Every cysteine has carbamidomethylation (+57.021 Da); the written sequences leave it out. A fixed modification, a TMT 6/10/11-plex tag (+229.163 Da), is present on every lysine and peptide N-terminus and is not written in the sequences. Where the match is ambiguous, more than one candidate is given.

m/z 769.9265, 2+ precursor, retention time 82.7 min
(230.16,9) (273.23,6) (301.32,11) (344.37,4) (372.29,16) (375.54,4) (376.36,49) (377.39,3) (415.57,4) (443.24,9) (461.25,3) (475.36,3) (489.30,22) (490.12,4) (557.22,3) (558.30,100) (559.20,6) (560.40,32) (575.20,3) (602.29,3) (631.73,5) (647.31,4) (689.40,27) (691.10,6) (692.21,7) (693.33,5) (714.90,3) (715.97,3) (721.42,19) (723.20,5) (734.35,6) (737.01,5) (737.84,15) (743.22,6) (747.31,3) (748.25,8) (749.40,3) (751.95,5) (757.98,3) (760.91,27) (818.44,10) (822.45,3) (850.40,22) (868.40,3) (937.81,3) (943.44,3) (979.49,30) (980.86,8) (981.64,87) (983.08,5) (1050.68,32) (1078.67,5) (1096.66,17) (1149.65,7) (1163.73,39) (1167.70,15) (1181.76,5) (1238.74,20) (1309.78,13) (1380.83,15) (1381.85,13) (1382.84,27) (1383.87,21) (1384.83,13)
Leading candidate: AAADYEEAIK
Confidence in the match: 0.99
Molecular formula: C63[13C]8H113N13[15N]2O22
From protein: Mrna cleavage factor complex component (PAPYR_10372, A0ABQ8U642)
Protein positions: 4-13
Protein's organism: Paratrimastix pyriformis
Measured neutral mass: 1537.838 Da
Ion assignments: 273.23 (a1); 301.32 (b1); 344.37 (a2); 372.29 (b2); 376.36 (y1); 377.39 (y1 isotope); 443.24 (b3); 489.30 (y2); 490.12 (y2 isotope); 558.30 (b4); 559.20 (b4 isotope); 560.40 (y3); 689.40 (y4); 721.42 (b5); 760.91 (prec-H2O++); 818.44 (y5); 822.45 (a6); 850.40 (b6); 979.49 (b7); 981.64 (y6); 1050.68 (b8); 1078.67 (y7-H2O); 1096.66 (y7); 1149.65 (y8-H2O); 1163.73 (b9); 1167.70 (y8); 1238.74 (y9)

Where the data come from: Sample species: Paratrimastix pyriformis. Recorded for this sample: material: cells; tmt channels: differential centrifugation subcellular fractions (LOPIT). Digest: trypsin. Instrument and fragmentation method: Orbitrap Fusion, CID. Low-resolution MS/MS; allow 0.5 m/z on fragment masses.